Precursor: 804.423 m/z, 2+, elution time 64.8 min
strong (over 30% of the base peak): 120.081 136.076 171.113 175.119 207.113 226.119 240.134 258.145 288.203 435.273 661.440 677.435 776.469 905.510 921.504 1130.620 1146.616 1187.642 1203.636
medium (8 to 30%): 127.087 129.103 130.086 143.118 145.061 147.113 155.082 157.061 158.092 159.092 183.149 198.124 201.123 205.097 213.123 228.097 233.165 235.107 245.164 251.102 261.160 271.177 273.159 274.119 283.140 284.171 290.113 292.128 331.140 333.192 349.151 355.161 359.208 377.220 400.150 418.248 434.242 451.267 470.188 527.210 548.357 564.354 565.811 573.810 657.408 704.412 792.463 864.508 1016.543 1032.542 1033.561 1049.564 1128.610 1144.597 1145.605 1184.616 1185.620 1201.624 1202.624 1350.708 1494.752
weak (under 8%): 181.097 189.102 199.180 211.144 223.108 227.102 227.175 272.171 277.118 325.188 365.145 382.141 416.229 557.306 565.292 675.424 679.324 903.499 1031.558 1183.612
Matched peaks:
ion	m/z
Imm-F	120.081
y1	175.119
y5	661.440
y10	1203.636
b2	171.113
b3	258.145
y9	1146.616
y3	435.273
y2	288.203
b3-H2O	240.134
y7	905.510
y6	776.469
int(SF-CO)	207.113
y4	548.357
int(GSF-H2O)	274.119
y9-H2O	1128.610
y8	1033.561
a2	143.118
int(GSFG)	349.151
y8-NH3	1016.543
y9²⁺	573.810
y2-NH3	271.177
int(GS)	145.061
int(LF-CO)	233.165
int(LF)	261.160
y1-NH3	158.092
y11	1350.708
int(SF)	235.107
int(FG)	205.097
y10-H2O	1185.620
y3-NH3	418.248
y13	1494.752
int(GSF)	292.128
y9-NH3²⁺	565.292
int(LL-CO)	199.180
int(LL)	227.175
Peptide call: IGSFGP[Oxidation]QEDLLFLR
Certainty: low, 55%
Observed mass: 1606.831 Da

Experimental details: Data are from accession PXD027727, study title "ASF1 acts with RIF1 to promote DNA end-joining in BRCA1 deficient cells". The sample originates from Homo sapiens. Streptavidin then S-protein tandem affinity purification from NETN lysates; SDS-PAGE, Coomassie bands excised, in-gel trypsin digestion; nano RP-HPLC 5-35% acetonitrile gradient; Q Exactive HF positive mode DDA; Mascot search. Protein digestion was performed with trypsin. MS/MS on Q Exactive HF, fragmentation by HCD.